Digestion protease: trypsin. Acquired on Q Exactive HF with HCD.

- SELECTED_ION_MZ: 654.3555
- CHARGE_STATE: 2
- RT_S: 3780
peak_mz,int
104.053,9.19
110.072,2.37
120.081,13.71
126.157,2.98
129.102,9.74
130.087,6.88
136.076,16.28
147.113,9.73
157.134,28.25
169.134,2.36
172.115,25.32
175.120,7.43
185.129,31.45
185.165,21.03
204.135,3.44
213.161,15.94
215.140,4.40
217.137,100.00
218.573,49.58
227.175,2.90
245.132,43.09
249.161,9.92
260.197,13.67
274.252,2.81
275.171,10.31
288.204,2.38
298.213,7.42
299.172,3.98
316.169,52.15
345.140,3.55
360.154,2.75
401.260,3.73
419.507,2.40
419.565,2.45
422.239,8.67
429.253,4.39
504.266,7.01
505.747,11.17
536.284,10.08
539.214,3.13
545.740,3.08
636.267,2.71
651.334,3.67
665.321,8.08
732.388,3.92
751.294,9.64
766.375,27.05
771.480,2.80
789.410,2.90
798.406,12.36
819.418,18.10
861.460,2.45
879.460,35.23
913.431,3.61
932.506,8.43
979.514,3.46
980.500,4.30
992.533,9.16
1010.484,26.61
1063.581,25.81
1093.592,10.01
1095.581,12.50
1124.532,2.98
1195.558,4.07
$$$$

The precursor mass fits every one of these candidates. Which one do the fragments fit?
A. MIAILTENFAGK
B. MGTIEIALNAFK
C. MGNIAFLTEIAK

Best fit: A
Match counts for b and y ions: 12 for A, 1 for B and 1 for C.

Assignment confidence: near certain, 99%
Peak annotations: y1 +K 147.113; y2 +G 204.135; y3 +A 275.171; y4 +F 422.239; y5 +N 536.284; y6 +E 665.321; y7 +T 766.375; y8 +L 879.460; y10 +AI 1063.581; b2 +MI 245.132; b3 +A 316.169; b4 +I 429.253; y1-H2O 129.102; y1-NH3 130.087; a2 217.137; a4 401.260; internal IA-CO 157.134; internal IA 185.129; internal LT 215.140; internal IL 227.175; internal IAI 298.213; internal TEN 345.140; M immonium 104.053; F immonium 120.081